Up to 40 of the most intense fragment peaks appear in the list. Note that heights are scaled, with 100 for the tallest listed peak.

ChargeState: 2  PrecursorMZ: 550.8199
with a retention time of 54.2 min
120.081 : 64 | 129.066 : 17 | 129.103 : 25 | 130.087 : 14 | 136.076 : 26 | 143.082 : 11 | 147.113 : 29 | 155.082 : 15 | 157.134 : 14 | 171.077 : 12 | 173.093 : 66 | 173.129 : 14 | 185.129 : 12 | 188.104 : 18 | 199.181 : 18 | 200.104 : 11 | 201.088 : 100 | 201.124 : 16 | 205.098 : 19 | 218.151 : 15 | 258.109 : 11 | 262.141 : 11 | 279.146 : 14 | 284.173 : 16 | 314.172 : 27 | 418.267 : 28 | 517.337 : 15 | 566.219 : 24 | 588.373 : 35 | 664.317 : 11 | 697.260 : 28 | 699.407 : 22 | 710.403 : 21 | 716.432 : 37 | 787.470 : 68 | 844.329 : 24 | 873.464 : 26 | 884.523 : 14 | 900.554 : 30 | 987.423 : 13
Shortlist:
- AELAQAVSLAK - 99%
Modified residues: none
Elemental formula: C48H85N13O16
Theoretical neutral mass: 1099.6237 Da
Precursor mass error: +1.4 ppm
Matched intensity: 57%
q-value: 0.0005
Protein: Ribosome biogenesis regulatory protein (rrs1, Q7SX91)
Location: 215-225
Explained peaks: y1+ 147.113, y2+ 218.151, y4+ 418.267, y5+ 517.337, y6+ 588.373, y7+ 716.432, y8+ 787.470, y9+ 900.554, b2+ 201.088, b3+ 314.172, y1-H2O+ 129.103, y1-NH3+ 130.087, y2-NH3+ 201.124, y7-NH3+ 699.407, a2+ 173.093, internal LA-CO 157.134, internal LA 185.129, internal AQ 200.104

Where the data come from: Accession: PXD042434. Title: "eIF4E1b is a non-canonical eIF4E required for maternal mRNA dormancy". Source species: Danio rerio. enzyme=trypsin. Fragmentation used: HCD.